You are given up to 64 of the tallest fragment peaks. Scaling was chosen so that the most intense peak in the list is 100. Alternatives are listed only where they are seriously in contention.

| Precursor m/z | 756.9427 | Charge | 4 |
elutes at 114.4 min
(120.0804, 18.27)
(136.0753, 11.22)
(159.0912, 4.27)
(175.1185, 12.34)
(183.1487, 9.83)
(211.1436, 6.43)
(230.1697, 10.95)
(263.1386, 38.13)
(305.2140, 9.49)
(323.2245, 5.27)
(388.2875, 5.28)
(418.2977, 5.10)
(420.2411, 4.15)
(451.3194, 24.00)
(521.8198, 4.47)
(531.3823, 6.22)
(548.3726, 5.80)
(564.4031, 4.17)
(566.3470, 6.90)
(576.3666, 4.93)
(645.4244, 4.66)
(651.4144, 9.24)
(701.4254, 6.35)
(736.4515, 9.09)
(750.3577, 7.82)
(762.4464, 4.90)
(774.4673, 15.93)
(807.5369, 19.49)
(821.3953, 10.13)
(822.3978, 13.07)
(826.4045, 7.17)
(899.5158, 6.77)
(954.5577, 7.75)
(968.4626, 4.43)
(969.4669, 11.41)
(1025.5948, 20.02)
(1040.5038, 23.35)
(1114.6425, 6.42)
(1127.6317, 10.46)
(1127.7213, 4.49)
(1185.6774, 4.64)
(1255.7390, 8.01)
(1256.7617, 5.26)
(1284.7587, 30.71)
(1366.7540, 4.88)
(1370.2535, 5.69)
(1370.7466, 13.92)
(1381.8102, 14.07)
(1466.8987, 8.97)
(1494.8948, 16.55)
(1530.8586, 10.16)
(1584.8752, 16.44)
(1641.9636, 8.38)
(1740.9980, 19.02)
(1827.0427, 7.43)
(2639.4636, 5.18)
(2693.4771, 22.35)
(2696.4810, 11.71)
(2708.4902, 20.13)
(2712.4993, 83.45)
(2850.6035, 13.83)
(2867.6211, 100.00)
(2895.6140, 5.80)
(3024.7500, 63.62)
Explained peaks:
mz,ion
175.1185,y1 +R
807.5369,y4 +SLK(+304.21)
1255.7390,y8
1530.8586,y10 +FQ
1740.9980,y12 +PI
521.8198,b7^2
1284.7587,b9 +LE
1381.8102,b10 +P
1494.8948,b11 +I
1641.9636,b12 +F
1827.0427,b14 +QG
1366.7540,y9-NH3
701.4254,b4-NH3
1256.7617,a9
1466.8987,a11
3024.7500,p
120.0804,Imm-F
136.0753,Imm-Y
305.2140,cleaved tag
Assignment: (+304.21)-VGTRPINLEPIFQGYIDSLK(+304.21)R
Chance of being right: 90%
Mods: a TMTpro tag on the N-terminus and a TMTpro tag on K20; Molecular formula: C126[13C]14H228N32[15N]4O37; Calculated monoisotopic mass: 3023.7417 Da; Precursor mass error: -0.0 ppm; Bond coverage: 9 of 20; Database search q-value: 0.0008; Protein match: Keratin, type II cytoskeletal 2 epidermal (KRT2, P35908); Residues: 218-238; Organism: Homo sapiens; Observed mass: 3023.742 Da; Termini: one end was not made by the enzyme; Order not fixed by the main ion series: V1-N7, L8-E9, Y15-D17, S18-K20

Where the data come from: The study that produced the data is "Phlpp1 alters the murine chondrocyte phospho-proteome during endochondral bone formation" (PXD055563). In terms of species, the sample is from Mus musculus. The sample: material: chondrocytes; extract: total protein (unenriched); fraction: 09. Digestion protease: trypsin. The mass spectrometer used for acquisition was Orbitrap Fusion Lumos.